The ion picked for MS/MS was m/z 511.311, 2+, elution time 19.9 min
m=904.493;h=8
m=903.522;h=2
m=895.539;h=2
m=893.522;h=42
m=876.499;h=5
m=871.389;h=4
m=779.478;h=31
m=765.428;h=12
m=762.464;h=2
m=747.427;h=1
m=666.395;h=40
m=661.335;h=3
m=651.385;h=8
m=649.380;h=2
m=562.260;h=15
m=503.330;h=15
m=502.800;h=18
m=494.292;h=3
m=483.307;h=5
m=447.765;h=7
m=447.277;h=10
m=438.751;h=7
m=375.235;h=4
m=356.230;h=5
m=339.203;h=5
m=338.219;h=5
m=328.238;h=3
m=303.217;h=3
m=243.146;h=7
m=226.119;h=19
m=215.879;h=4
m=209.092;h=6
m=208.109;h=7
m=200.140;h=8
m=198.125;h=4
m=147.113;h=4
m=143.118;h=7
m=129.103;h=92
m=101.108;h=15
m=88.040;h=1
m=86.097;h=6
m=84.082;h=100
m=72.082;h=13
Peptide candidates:
  KNIYSIRK (prob. 99%)
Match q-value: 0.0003
Protein: Immunoglobulin G-binding protein A (spa, P38507)
Location: 4-11
Species: Staphylococcus aureus
Measured neutral mass: 1020.607 Da
Residues whose order the peaks leave open: S5-I6
Fragment assignments:
m=904.493;h=8 "unassigned"
m=903.522;h=2 "unassigned"
m=895.539;h=2 "unassigned"
m=893.522;h=42 "y(7)"
m=876.499;h=5 "y(7)-NH3"
m=871.389;h=4 "unassigned"
m=779.478;h=31 "y(6)"
m=765.428;h=12 "unassigned"
m=762.464;h=2 "unassigned"
m=747.427;h=1 "unassigned"
m=666.395;h=40 "y(5)"
m=661.335;h=3 "unassigned"
m=651.385;h=8 "unassigned"
m=649.380;h=2 "unassigned"
m=562.260;h=15 "unassigned"
m=503.330;h=15 "y(4)"
m=502.800;h=18 "parent-NH3++"
m=494.292;h=3 "unassigned"
m=483.307;h=5 "unassigned"
m=447.765;h=7 "unassigned"
m=447.277;h=10 "unassigned"
m=438.751;h=7 "y(7)-NH3++"
m=375.235;h=4 "unassigned"
m=356.230;h=5 "b(3)"
m=339.203;h=5 "b(3)-NH3"
m=338.219;h=5 "b(3)-H2O"
m=328.238;h=3 "a(3)"
m=303.217;h=3 "y(2)"
m=243.146;h=7 "b(2)"
m=226.119;h=19 "b(2)-NH3"
m=215.879;h=4 "unassigned"
m=209.092;h=6 "unassigned"
m=208.109;h=7 "unassigned"
m=200.140;h=8 "unassigned"
m=198.125;h=4 "unassigned"
m=147.113;h=4 "y(1)"
m=143.118;h=7 "unassigned"
m=129.103;h=92 "y(1)-H2O"
m=101.108;h=15 "a(1)"
m=88.040;h=1 "unassigned"
m=86.097;h=6 "imm. L/I"
m=84.082;h=100 "imm. K-NH3"
m=72.082;h=13 "unassigned"

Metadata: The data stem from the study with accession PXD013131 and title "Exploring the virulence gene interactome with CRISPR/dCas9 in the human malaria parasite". organism=Plasmodium falciparum 3D7. Experimental condition: strain: 3D7. For digestion, trypsin was used. Mass spectrometer: Q Exactive HF-X. Fragmentation method: HCD.